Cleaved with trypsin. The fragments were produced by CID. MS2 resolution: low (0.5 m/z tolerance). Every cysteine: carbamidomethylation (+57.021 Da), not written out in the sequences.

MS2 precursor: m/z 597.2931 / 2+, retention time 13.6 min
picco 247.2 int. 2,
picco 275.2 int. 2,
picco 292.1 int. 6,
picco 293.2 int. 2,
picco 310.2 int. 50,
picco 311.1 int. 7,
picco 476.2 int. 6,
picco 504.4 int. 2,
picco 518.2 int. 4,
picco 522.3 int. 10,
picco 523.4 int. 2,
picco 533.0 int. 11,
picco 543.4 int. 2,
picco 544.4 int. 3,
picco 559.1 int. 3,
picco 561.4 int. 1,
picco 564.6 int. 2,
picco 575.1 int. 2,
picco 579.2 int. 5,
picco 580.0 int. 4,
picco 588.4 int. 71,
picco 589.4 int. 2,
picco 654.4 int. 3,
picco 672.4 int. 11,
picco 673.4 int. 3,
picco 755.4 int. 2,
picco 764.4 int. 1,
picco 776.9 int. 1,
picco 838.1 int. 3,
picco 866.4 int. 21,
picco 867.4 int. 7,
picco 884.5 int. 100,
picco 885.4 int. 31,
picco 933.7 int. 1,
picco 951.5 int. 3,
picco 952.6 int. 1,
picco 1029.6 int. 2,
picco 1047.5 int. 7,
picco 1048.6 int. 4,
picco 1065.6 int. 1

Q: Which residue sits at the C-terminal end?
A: K, lysine.

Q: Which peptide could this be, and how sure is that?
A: ELGSREPDYK (confidence 0.99)

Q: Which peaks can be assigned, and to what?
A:
y2	310.2
y8^2	476.2
y4	522.3
y4 M+1	523.4
y9^2	533.0
precursor-H2O^2	588.4
b6-H2O	654.4
b6	672.4
b6 M+1	673.4
b8-H2O	866.4
b8	884.5
b8 M+1	885.4
y8	951.5
y8 M+1	952.6
b9-H2O	1029.6

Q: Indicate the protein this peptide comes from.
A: Uncharacterized HTH-type transcriptional regulator YqaE (yqaE, P45902), residues 35 to 44.